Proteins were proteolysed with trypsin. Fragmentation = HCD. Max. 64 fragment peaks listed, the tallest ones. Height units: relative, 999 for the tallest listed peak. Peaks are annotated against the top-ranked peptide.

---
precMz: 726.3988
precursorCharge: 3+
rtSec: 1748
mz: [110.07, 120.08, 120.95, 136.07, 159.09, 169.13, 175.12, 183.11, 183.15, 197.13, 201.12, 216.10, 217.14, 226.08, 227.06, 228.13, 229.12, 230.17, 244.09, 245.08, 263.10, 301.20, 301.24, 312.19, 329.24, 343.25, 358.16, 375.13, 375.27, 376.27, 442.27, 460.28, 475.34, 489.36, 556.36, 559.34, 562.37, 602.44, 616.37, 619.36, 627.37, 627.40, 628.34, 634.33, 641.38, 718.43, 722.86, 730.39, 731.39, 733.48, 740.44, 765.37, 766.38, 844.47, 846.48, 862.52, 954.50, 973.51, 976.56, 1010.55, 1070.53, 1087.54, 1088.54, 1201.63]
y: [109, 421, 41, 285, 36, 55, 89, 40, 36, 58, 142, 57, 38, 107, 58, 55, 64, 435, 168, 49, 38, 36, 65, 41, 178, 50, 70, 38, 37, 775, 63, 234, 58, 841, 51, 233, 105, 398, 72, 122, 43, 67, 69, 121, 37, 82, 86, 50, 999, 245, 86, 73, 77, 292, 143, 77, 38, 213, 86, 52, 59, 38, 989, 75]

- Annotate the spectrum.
  int(DL-CO) (201.12); int(NE-CO) (216.10); int(NE-H2O) (226.08); int(ED-H2O) (227.06); int(IN) (228.13); int(DL) (229.12); cleaved tag (230.17); int(NE) (244.09); int(ED) (245.08); a(1) (301.24); b(1) (329.24); int(DLE) (358.16); int(NEM) (375.13); y(1) (376.27); b(2) (460.28); y(2) (489.36); b(3) (559.34); y(3) (602.44); b(4) (616.37); b(5) (731.39); y(4) (733.48); b(6) (844.47); y(5) (862.52); b(7) (973.51); y(6) (976.56); b(8)-H2O (1070.53); b(8) (1088.54); b(9) (1201.63)

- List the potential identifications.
  (tmt)-VMVGDLEDINEMIIK(tmt)
Est. probability: 99%
Likely also present: (tmt)-VNPTVFFDITADGEPLGR, charge 3, m/z 726.38; its peaks: y(1) (175.12); y(4) (442.27); y(6) (628.34); b(4) (641.38); b(5) (740.44)